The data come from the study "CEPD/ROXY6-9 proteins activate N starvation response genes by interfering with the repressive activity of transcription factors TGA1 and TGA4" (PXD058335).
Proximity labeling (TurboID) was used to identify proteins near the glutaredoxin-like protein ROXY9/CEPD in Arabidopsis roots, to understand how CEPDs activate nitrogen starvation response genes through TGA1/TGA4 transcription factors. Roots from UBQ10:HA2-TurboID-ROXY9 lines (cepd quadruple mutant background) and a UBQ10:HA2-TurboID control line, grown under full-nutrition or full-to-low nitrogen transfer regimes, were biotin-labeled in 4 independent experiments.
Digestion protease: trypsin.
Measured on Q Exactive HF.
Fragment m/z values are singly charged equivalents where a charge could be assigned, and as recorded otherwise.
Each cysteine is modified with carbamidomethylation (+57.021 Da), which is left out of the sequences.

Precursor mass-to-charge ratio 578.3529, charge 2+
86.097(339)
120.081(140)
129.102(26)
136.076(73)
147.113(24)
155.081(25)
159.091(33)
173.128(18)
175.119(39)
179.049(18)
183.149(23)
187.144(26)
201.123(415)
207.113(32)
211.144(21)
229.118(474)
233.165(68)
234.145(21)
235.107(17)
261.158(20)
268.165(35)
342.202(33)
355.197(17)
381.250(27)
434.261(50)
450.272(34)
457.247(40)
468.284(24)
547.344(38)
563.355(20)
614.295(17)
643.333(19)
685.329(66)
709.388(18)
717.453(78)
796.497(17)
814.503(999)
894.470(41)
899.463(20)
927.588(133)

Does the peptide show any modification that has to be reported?
None to report.

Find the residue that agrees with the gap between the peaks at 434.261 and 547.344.
Observed 113.083, residue mass 113.084, matched to leucine or isoleucine (L/I).

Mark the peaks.
y1+ at 147.113 | y2+ at 234.145 | y4+ at 434.261 | y5+ at 547.344 | y7+ at 717.453 | y8+ at 814.503 | y9+ at 927.588 | b2+ at 229.118 | b3+ at 342.202 | y1-H2O+ at 129.102 | y8-H2O+ at 796.497 | a2+ at 201.123 | internal PG at 155.081 | internal LP-CO at 183.149 | internal LP at 211.144 | internal LPG at 268.165 | internal ILPG at 381.250 | internal PGLLS at 468.284 | immonium L/I at 86.097

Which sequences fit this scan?
DILPGLLSLSK - confident, 99%

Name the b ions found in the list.
b2 and b3.

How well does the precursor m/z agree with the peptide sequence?
The deviation from the calculated m/z of 578.3528 is +0.1 ppm.

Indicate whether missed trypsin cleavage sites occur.
It has none.